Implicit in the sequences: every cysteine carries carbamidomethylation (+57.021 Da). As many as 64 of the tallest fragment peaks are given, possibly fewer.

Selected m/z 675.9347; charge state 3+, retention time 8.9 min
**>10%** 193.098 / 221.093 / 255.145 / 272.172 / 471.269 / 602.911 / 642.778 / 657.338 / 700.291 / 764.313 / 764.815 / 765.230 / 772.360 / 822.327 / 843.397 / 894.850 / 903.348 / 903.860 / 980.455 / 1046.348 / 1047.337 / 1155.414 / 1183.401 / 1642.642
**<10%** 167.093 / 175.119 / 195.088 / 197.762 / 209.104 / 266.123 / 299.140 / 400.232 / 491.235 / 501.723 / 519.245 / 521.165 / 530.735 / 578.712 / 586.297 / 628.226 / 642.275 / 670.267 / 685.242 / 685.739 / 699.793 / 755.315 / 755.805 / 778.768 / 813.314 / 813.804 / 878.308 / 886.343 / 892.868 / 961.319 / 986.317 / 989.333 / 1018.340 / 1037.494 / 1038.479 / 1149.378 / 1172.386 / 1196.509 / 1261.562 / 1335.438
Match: GYYDEDSHGHADADAQPR + a sodium ion in place of a proton (+21.982 Da) (site open), probability 90%
Interpreted peaks: {"int HG-28": 167.09, "y1": 175.12, "a2": 193.10, "int HG": 195.09, "int HA": 209.10, "b2": 221.09, "y2-17": 255.15, "int GHA": 266.12, "y2": 272.17, "y3": 400.23, "y4": 471.27, "y10^2": 519.25, "y5": 586.30, "b5": 628.23, "y6": 657.34, "prec-17^3": 670.27, "b12^2": 685.24, "y13^2": 699.79, "y14-18^2": 755.32, "y14-17^2": 755.81, "y14^2": 764.31, "b6": 765.23, "y7": 772.36, "y15-17^2": 813.31, "b15^2": 813.80, "y8": 843.40, "y16-17^2": 894.85, "y16^2": 903.35, "y9": 980.46, "b8": 989.33, "y10": 1037.49, "b9": 1046.35, "a10": 1155.41, "b10": 1183.40, "y12": 1261.56, "y15": 1642.64}

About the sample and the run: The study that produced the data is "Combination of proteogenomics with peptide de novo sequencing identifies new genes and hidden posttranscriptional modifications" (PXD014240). Taxonomy: Sordaria macrospora. Experimental condition: strain: R19027 (wild type); genotype: wild type; genome: PRJNA391581; material: mycelium; time: 7 days; medium: BMM liquid medium; method: trypsin digestion, pH 8. Enzyme: trypsin.